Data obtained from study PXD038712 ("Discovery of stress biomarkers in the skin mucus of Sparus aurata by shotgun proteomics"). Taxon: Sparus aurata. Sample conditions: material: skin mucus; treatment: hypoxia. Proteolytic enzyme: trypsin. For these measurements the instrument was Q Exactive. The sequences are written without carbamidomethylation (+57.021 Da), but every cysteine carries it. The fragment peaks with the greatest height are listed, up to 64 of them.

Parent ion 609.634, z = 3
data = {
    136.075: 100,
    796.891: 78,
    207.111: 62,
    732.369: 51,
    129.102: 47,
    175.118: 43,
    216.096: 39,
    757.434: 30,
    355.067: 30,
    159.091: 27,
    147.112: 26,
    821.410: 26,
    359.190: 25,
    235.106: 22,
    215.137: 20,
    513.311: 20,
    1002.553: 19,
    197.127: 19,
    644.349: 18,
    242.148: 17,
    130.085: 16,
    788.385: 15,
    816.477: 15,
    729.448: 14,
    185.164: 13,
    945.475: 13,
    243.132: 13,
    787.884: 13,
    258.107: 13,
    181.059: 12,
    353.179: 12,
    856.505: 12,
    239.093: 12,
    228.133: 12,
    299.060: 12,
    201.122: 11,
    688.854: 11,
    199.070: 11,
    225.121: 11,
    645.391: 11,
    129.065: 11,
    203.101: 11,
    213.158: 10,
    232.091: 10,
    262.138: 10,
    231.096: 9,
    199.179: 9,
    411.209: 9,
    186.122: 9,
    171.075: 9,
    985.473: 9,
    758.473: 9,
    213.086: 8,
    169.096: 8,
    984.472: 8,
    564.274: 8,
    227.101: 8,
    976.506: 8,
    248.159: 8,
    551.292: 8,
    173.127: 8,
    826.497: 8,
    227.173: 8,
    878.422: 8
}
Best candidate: AYESFQRPSAGVLMDR
ID confidence: fairly high
Next best: none
Elemental formula: C79H123N23O25S
Calculated mass: 1825.8781 Da
Intensity explained: 40%
Cleavages seen: 7 of 15
Source protein: Mixed lineage kinase domain like pseudokinase (MLKL, A0A671U2W2)
Position in protein: 447-462
Organism: Sparus aurata
Order taken from the database: F5-Q6, P8-D15
Fragment ions:
* 175.118 = y1
* 945.475 = y9
* 551.292 = y10++
* 688.854 = y12++
* 732.369 = y13++
* 796.891 = y14++
* 878.422 = y15++
* 235.106 = b2
* 787.884 = y14-H2O++
* 207.111 = a2
* 216.096 = internal SAG
* 228.133 = internal AGV
* 136.075 = Imm-Y
* 788.385 = y14-H2O++ M+1